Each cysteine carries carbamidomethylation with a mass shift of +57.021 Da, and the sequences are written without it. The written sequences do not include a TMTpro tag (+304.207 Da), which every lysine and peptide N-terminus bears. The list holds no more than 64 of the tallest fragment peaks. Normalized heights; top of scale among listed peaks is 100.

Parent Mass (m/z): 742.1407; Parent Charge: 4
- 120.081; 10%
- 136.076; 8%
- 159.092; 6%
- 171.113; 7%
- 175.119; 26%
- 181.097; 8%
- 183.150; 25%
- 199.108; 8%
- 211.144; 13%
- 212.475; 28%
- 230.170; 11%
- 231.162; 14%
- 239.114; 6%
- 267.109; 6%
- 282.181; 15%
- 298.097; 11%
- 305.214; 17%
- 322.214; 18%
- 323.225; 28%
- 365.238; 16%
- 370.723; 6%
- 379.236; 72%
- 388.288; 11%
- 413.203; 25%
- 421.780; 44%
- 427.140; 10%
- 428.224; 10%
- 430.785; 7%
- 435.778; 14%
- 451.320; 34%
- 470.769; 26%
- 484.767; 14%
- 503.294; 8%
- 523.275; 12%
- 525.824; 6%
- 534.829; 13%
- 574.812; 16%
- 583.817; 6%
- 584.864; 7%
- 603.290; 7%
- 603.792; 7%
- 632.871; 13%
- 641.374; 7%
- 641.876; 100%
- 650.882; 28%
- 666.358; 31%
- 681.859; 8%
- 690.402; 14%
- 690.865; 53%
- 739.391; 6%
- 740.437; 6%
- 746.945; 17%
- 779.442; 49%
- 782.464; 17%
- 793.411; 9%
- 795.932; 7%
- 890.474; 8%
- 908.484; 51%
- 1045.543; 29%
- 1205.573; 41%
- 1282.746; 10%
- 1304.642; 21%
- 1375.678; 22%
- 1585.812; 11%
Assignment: RLS(ph)NLPTVDPIAVCHELYNTIR
Chance of being right: 99%
Other candidates: none close
Mods: phosphorylation on S3
Chemical formula: C121[13C]7H211N34[15N]2O40PS
Theoretical neutral mass: 2964.5217 Da
Precursor mass error: +4.0 ppm
Protein: Protein polybromo-1 (Pbrm1, Q8BSQ9)
Taxon: Mus musculus
Assigned peaks: 641.876 [b9-H3PO4++]; 379.236 [b4-H3PO4++]; 690.865 [b9++]; 908.484 [y7]; 779.442 [y6]; 1205.573 [y9]; 666.358 [y5]; 1045.543 [y8]; 175.119 [y1]; 413.203 [internal-PTVD]; 183.150 [internal-LP-CO]; 1375.678 [y11]; 1304.642 [y10]; 322.214 [b3-H3PO4++]; 746.945 [b11-H3PO4++]; 782.464 [b12-H3PO4++]; 305.214 [intact tag]; 574.812 [b7-H2O++]; 282.181 [internal-PIA]; 435.778 [b5-H3PO4++]; 690.402 [b10-H3PO4++]; 484.767 [b5++]; 231.162 [b1++]; 534.829 [b7-H3PO4++]; 211.144 [internal-LP]; 523.275 [y8++]; 298.097 [internal-CH]; 1585.812 [y13]; 428.224 [b4++]; 427.140 [internal-CHE]; 1282.746 [b9-H3PO4]; 793.411 [y13++]; 181.097 [internal-PT-H2O]; 136.076 [imm. Y]; 890.474 [y7-H2O]; 199.108 [internal-PT]; 503.294 [y4]; 681.859 [b9-H2O++]; 795.932 [b11++]; 603.792 [y9++ 13C]; 171.113 [internal-AV]; 603.290 [y9++]; 267.109 [internal-HE]; 583.817 [b7++]; 239.114 [internal-HE-CO]; 739.391 [b10++]

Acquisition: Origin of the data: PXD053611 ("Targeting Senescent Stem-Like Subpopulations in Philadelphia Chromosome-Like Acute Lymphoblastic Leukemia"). Species of origin: Mus musculus. Protease used: trypsin. Fragmentation was carried out by HCD, with Q Exactive HF as the instrument.